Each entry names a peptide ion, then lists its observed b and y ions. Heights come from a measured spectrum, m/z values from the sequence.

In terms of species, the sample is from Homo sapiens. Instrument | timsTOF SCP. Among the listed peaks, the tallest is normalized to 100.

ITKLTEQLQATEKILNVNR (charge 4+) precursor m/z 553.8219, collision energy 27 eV
215.139, 66 [b2]
289.162, 20 [y2]
343.708, 73 [b6²⁺]
388.230, 49 [y3]
407.737, 54 [b7²⁺]
428.772, 73 [y7²⁺]
456.318, 54 [b4]
502.273, 56 [y4]
543.817, 84 [y9²⁺]
579.336, 74 [y10²⁺]
615.357, 76 [y5]
643.365, 90 [y11²⁺]
686.408, 86 [b6]
728.441, 89 [y6]
814.467, 53 [b7]
856.536, 56 [y7]
913.025, 100 [b16²⁺]
927.551, 21 [b8]
985.579, 52 [y8]
1086.627, 39 [y9]

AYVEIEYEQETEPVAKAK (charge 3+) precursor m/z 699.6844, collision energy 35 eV
235.108, 65 [b2]
334.176, 49 [b3]
346.245, 57 [y3]
417.282, 100 [y4]
463.219, 28 [b4]
516.350, 34 [y5]
576.303, 49 [b5]
613.403, 90 [y6]
615.322, 72 [y11²⁺]
696.854, 73 [y12²⁺]
705.345, 49 [b6]
742.446, 10 [y7]
761.375, 61 [y13²⁺]
882.439, 51 [y15²⁺]
940.452, 39 [b16²⁺]

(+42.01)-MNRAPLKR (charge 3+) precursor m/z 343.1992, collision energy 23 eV
303.214, 86 [y2]
370.748, 96 [y6²⁺]
416.298, 64 [y3]
427.770, 69 [y7²⁺]
444.202, 100 [b3]
513.351, 50 [y4]
515.240, 47 [b4]
584.388, 57 [y5]

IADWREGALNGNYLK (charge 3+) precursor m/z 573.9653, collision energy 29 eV
260.197, 47 [y2]
300.155, 19 [b3]
450.222, 31 [b8²⁺]
537.303, 33 [y4]
594.325, 21 [y5]
708.367, 23 [y6]
710.870, 25 [y12²⁺]
730.849, 54 [b13²⁺]
768.384, 38 [y13²⁺]
787.392, 29 [b14²⁺]
803.902, 100 [y14²⁺]
821.452, 14 [y7]
828.400, 30 [b7]
899.437, 25 [b8]
1012.521, 27 [b9]

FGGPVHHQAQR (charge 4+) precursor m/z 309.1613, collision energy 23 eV
303.178, 97 [y2]
320.170, 69 [y5²⁺]
374.215, 52 [y3]
388.699, 64 [y6²⁺]
438.233, 71 [y7²⁺]
502.273, 33 [y4]
639.332, 100 [y5]

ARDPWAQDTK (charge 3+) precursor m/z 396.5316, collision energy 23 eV
248.160, 39 [y2]
343.172, 21 [b3]
349.174, 27 [b6²⁺]
363.187, 48 [y3]
423.211, 45 [y7²⁺]
440.225, 66 [b4]
562.283, 100 [y5]
626.305, 49 [b5]